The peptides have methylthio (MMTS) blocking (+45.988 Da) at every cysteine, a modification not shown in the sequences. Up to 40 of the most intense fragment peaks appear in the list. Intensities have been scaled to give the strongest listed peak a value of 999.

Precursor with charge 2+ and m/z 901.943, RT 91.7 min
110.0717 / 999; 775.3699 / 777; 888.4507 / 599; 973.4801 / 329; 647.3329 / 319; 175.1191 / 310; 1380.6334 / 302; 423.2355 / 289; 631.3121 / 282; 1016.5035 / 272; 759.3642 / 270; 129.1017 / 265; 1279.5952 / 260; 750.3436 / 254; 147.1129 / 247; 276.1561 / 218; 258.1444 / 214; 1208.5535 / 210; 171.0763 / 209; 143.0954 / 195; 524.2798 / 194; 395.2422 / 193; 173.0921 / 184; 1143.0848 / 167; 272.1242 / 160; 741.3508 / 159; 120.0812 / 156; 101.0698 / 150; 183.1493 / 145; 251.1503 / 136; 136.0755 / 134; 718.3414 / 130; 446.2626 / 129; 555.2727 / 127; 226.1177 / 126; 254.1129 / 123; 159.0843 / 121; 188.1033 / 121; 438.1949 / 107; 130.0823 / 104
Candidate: TAIHTAAMDMLGGSGIEK (secure)
Molecular formula: C75H127N21O26S2
Theoretical neutral mass: 1801.8703 Da
Matched intensity: 48%
Backbone bonds with an ion: 9 of 17
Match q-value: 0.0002
Stretches of unproven order: T1-A2, A7-L11, G12-S14, G15-I16
Fragment matches: 110.07 -> imm H | 129.10 -> y1-H2O | 147.11 -> y1 | 173.09 -> b2 | 251.15 -> internal IH | 258.14 -> y2-H2O | 276.16 -> y2 | 395.24 -> a4 | 423.24 -> b4 | 446.26 -> y4 | 524.28 -> b5 | 647.33 -> y7 | 750.34 -> y15-H2O²⁺ | 759.36 -> y15²⁺ | 1208.55 -> y12 | 1279.60 -> y13 | 1380.63 -> y14

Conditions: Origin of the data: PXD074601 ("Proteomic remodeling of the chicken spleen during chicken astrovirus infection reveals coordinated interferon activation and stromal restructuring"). Sample organism: Gallus gallus. Sample details: strain: specific-pathogen-free White Leghorn; material: spleen; time: 4 days post-infection. Peptides were produced with trypsin as the protease. Instrument of acquisition: Q Exactive.